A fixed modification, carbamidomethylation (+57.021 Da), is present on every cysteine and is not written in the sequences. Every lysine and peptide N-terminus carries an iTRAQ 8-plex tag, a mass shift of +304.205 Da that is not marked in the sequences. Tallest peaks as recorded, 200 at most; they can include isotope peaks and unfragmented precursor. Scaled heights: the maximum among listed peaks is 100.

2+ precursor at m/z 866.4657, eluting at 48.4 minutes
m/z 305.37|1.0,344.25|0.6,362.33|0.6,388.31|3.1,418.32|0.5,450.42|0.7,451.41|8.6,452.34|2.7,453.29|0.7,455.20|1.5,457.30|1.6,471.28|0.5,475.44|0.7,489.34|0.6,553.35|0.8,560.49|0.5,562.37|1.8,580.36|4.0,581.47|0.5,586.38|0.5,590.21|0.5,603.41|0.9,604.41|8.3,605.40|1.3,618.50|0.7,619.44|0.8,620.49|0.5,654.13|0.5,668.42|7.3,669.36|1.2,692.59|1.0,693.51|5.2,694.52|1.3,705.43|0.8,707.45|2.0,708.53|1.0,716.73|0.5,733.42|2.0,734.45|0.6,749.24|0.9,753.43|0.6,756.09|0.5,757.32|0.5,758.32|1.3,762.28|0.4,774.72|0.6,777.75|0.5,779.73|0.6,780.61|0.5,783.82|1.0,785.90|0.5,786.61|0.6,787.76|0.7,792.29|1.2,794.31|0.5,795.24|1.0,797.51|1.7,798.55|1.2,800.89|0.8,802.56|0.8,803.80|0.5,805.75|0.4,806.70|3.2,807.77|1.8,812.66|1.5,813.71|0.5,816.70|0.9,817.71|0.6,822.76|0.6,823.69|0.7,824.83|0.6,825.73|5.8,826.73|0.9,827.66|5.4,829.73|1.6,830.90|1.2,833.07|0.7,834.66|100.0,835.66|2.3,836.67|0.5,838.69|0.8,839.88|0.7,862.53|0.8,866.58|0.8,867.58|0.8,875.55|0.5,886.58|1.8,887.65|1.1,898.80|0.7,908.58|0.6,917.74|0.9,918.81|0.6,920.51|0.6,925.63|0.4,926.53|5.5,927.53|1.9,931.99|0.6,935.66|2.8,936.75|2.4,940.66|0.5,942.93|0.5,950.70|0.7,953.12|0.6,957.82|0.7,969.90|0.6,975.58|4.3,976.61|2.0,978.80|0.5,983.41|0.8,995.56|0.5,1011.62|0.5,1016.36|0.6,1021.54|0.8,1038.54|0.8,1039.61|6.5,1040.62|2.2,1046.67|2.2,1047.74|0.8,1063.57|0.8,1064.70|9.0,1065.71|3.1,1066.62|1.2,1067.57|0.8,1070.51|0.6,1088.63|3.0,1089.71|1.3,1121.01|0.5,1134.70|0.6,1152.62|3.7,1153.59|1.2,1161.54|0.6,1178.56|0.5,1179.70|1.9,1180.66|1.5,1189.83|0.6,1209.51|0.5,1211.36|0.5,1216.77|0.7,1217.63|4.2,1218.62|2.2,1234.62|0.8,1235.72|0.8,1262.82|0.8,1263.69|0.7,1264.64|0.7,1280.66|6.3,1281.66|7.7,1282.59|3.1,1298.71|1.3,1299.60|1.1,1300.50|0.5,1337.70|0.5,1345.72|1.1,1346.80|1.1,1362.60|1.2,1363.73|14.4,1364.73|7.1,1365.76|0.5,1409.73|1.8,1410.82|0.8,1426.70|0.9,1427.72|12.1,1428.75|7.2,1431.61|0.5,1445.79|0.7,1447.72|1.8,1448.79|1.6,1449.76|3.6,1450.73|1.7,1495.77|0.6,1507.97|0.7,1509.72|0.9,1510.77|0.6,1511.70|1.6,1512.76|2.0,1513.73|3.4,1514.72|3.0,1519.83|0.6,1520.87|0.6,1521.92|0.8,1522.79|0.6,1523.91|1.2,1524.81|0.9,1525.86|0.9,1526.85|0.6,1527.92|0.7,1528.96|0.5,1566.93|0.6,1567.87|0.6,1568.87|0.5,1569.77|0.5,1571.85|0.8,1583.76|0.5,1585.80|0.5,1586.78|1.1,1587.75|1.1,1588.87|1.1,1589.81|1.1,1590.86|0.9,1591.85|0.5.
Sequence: M(ox)TDEEILEK
Probability correct: 0.99
Modified residues: oxidation on M1
Precursor mass error: -3.1 ppm
Share of listed intensity explained: 22%
Bond coverage: 7 of 8
From protein: Serine/threonine-protein kinase PAK 3 (Pak3, Q62829)
Location: 246-254
Observed mass: 1730.917 Da
Peaks accounted for: 451.41 y1, 452.34 b1, 453.29 b1+i, 580.36 y2, 581.47 y2+i, 668.42 b3, 669.36 b3+i, 693.51 y3, 694.52 y3+i, 806.70 y4, 807.77 y4+i, 926.53 b5, 927.53 b5+i, 935.66 y5, 1039.61 b6, 1040.62 b6+i, 1046.67 y6-H2O, 1047.74 y6-H2O+i, 1064.70 y6, 1065.71 y6+i, 1152.62 b7, 1153.59 b7+i, 1280.66 y8, 1281.66 b8, 1282.59 b8+i

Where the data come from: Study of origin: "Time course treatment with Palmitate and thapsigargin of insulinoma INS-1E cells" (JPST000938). The analysed material came from Rattus rattus. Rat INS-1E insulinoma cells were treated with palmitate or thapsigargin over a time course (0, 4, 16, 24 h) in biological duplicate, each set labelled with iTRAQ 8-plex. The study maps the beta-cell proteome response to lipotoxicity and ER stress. Conditions of this sample: material: INS-1E insulinoma cells; strain: INS-1E. Enzymatic digestion was performed using trypsin. Acquired on LTQ Orbitrap Velos with CID. Low-resolution MS/MS; allow 0.5 m/z on fragment masses.